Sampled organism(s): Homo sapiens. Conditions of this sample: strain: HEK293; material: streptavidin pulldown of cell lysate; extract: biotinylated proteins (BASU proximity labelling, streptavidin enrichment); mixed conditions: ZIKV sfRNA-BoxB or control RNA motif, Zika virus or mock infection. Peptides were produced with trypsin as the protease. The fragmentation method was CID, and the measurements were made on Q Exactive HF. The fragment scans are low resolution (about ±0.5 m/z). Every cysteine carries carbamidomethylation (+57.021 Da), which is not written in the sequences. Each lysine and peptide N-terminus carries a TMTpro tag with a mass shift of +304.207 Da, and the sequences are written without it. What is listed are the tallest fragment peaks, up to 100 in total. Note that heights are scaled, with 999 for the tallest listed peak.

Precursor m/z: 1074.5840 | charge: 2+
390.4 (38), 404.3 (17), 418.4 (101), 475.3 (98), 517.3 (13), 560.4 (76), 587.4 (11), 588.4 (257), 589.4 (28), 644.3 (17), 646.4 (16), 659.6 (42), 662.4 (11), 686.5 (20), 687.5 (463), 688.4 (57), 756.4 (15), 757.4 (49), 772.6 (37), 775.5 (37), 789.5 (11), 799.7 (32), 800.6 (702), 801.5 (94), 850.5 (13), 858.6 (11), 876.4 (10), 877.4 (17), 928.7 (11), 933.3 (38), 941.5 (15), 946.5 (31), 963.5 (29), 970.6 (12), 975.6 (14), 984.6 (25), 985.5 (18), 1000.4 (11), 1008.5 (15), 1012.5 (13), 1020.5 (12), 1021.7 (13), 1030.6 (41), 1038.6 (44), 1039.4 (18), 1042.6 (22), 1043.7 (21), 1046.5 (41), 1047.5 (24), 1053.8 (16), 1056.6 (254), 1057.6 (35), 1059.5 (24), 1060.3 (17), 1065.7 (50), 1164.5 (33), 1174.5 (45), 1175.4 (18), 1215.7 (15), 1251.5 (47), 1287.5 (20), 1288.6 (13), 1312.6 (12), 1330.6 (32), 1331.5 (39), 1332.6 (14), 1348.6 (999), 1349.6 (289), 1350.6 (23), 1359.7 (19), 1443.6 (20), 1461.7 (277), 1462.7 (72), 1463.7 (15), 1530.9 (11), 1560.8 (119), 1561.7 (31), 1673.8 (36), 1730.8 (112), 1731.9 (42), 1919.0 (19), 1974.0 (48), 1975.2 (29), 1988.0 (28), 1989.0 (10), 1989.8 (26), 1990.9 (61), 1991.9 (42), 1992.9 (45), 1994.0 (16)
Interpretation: LGLVIPSSGSGSGNQSIDR [0.99]
PTMs: only the fixed ones
Formula: C84[13C]7H155N25[15N]2O32
Calculated monoisotopic mass: 2147.1507 Da
Bond coverage: 11 of 18
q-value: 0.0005
Source protein: Zinc finger and BTB domain-containing protein 21 (ZBTB21, Q9ULJ3)
Taxon: Homo sapiens
Measured neutral mass: 2147.153 Da
Fragment assignments: {"a1": 390.4, "b1": 418.4, "b2": 475.3, "a3": 560.4, "b3": 588.4, "b3 iso1": 589.4, "a4": 659.6, "b4": 687.5, "b4 iso1": 688.4, "a5": 772.6, "b5": 800.6, "b5 iso1": 801.5, "y8": 876.4, "y9": 933.3, "b7": 984.6, "b7 iso1": 985.5, "y11-H2O": 1059.5, "y11-H2O iso1": 1060.3, "p-H2O++": 1065.7, "y12": 1164.5, "b10": 1215.7, "y13": 1251.5, "y14-H2O": 1330.6, "y14-NH3": 1331.5, "y14-NH3 iso1": 1332.6, "y14": 1348.6, "y14 iso1": 1349.6, "b12": 1359.7, "y15": 1461.7, "y15 iso1": 1462.7, "y16": 1560.8, "y16 iso1": 1561.7, "y17": 1673.8, "y18": 1730.8, "y18 iso1": 1731.9, "b18": 1974.0, "b18 iso1": 1975.2}